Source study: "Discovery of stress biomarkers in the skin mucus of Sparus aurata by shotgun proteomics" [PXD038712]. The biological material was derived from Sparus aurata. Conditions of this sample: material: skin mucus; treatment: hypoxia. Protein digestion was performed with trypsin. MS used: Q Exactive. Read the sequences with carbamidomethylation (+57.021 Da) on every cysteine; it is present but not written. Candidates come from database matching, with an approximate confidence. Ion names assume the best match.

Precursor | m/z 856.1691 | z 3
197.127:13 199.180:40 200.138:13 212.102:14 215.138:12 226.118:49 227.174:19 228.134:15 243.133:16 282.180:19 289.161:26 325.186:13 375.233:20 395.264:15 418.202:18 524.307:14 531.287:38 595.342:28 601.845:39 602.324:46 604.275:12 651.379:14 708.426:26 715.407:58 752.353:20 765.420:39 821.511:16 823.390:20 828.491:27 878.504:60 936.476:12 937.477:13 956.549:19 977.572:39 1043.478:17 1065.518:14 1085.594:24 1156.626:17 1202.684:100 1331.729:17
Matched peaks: 197.127 (internal TL-H2O); 199.180 (a2); 200.138 (internal QV-CO); 215.138 (internal TL); 226.118 (internal PQ); 227.174 (b2); 228.134 (internal QV); 243.133 (internal LE); 282.180 (internal IPA); 325.186 (internal PQV); 375.233 (y3); 395.264 (b4); 524.307 (internal PALLE); 595.342 (internal PALLEA); 601.845 (y10 2+); 651.379 (y5); 765.420 (y6); 821.511 (b8); 878.504 (y7); 977.572 (y8); 1202.684 (y10); 1331.729 (y11)
Best candidate: LIPALLEALSTLEPQVLNYLSLR (confidence 90%)
Chemical formula: C119H200N28O34; Explained intensity: 59%; Backbone bonds with an ion: 10 of 22; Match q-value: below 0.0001; From protein: Ecm29 proteasome adaptor and scaffold (ECPAS, A0A671YEI5); Order taken from the database: P3-A4, L5-A8, L9-L12, P14-Q15, Y19-L20, S21-R23